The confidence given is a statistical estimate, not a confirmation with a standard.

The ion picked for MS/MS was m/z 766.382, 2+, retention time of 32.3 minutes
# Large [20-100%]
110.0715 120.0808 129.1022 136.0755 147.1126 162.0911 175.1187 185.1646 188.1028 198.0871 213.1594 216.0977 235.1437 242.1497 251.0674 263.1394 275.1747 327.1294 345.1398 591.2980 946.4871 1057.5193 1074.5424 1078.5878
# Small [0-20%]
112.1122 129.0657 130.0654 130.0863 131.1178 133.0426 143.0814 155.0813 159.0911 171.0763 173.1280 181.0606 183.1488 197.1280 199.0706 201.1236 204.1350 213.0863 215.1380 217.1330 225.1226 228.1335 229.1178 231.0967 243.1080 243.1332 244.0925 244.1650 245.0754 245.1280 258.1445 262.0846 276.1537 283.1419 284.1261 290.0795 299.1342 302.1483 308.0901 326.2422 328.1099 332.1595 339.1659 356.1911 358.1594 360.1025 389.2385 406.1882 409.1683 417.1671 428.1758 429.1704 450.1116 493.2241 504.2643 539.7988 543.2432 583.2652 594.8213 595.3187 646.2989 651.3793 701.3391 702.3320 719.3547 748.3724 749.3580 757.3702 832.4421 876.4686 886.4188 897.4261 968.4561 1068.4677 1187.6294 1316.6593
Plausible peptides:
1) NTEIQNLQSDLEK [0.99]
Modified residues: none
Chemical formula: C63H106N18O26
Theoretical neutral mass: 1530.7526 Da
Share of listed intensity explained: 36%
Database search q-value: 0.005
Observed mass: 1530.749 Da
Order taken from the database: N1-T2
Fragment ions:
- b2, 216.0977
- y1-18, 129.1022
- b3, 345.1398
- y8, 946.4871
- b3-18, 327.1294
- y1, 147.1126
- y5, 591.2980
- b2-18, 198.0871
- y9, 1074.5424
- a2, 188.1028
- y9-17, 1057.5193
- b2-17, 199.0706
- y6, 719.3547
- y10, 1187.6294
- y7, 832.4421
- y1-17, 130.0863
- y2-18, 258.1445
- y11, 1316.6593
- b3-17, 328.1099
- y4, 504.2643
- y3, 389.2385
- p-18^2, 757.3702
- y2, 276.1537
- y6-17, 702.3320
- int. IQN, 356.1911
- y6-18, 701.3391
- int. DLE, 358.1594

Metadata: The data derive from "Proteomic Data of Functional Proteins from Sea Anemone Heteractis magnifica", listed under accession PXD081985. Sample conditions: organism: Heteractis magnifica; material: tentacle tissue. enzyme=trypsin. Run on Q Exactive, fragmented with HCD.